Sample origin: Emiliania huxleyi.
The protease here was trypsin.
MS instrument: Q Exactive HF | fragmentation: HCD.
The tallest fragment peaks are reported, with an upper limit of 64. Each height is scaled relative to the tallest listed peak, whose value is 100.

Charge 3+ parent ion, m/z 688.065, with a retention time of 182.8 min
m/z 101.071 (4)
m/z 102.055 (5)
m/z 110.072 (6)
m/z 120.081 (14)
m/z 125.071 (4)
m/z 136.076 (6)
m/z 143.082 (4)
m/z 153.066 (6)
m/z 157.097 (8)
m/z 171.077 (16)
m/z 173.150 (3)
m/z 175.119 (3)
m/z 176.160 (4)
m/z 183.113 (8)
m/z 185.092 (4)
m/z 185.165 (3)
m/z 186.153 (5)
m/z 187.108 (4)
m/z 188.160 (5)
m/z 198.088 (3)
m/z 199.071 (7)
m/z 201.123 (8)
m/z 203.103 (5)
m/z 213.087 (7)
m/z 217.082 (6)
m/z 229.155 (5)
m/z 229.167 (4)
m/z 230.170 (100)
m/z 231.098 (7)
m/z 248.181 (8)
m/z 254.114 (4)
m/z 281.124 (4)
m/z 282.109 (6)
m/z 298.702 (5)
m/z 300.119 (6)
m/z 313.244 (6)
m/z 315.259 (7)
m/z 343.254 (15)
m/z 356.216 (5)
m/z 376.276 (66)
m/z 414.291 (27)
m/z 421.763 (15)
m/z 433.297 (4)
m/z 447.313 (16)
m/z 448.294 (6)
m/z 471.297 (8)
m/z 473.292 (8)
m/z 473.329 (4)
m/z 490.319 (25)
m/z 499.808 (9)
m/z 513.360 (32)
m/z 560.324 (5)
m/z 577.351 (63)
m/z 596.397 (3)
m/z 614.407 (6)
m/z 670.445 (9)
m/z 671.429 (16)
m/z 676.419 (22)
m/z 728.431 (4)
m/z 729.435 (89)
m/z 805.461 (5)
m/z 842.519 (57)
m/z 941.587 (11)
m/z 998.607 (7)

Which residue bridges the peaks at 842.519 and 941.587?
The spacing comes out at 99.068. That corresponds to valine (V), residue mass 99.068.

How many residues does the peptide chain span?
Peptide length = 16 residues.

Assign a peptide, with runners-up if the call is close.
- [+229.1629]-LAVTDLVGASTEVSNK[+229.1629] (prob. 0.99)

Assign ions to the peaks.
102.055 → immonium E
157.097 → int. VG
183.113 → int. VT-18
187.108 → int. VS
199.071 → int. TD-18
201.123 → int. VT
203.103 → int. TE-28
213.087 → int. TE-18
217.082 → int. TD
230.170 → whole tag
231.098 → int. TE
315.259 → a1
343.254 → b1
376.276 → y1
414.291 → b2
473.292 → y2-17
490.319 → y2
513.360 → b3
560.324 → y3-17
577.351 → y3
596.397 → b4-18
614.407 → b4
676.419 → y4
729.435 → b5
805.461 → y5
842.519 → b6
941.587 → b7
998.607 → b8

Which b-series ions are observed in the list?
b1, b2, b3, b4, b5, b6, b7 and b8.

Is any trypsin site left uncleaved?
None.

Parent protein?
Light harvesting protein (Lhcf7, R1DY94), residues 30 to 45.

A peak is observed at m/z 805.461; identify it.
The ion at m/z 805.461 is y5, corresponding to the last 5 residues (EVSNK), charge 1+.